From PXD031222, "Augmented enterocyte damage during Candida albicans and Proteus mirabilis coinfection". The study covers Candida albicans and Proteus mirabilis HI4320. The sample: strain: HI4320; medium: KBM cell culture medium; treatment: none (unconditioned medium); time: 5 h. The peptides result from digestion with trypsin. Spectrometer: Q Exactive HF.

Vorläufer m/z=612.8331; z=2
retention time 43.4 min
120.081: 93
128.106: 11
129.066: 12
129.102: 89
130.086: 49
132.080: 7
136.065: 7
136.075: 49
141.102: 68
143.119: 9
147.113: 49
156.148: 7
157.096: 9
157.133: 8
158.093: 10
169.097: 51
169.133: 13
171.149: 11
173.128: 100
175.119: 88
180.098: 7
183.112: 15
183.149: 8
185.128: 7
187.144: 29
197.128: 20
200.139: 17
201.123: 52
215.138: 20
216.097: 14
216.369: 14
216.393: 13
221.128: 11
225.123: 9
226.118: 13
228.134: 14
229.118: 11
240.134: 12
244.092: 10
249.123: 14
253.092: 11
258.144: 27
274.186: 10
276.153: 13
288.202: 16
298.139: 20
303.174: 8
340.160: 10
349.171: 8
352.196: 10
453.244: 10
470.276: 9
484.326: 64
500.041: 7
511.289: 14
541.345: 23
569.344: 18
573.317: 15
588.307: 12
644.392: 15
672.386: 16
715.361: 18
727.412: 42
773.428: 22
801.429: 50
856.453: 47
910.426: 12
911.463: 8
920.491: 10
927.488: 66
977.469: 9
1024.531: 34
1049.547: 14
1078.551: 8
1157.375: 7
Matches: {"SIPAENEPLVR": "99%"}
Modified residues: none; Chemical formula: C53H89N15O18; Theoretical neutral mass: 1223.6510 Da; Precursor error: +0.5 ppm; Intensity explained: 32%; Cleavages seen: 7 of 10; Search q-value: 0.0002; From protein: Biotin carboxylase (PMI3559, B4EWF1); Measured neutral mass: 1223.652 Da; Order not shown by the fragments: S1-I2, N6-E7, P8-L9
Labelled peaks: 158.093 y1-NH3+; 173.128 a2+; 175.119 y1+; 183.112 b2-H2O+; 201.123 b2+; 274.186 y2+; 298.139 int(PAE); 484.326 y4+; 727.412 y6+; 856.453 y7+; 927.488 y8+; 1024.531 y9+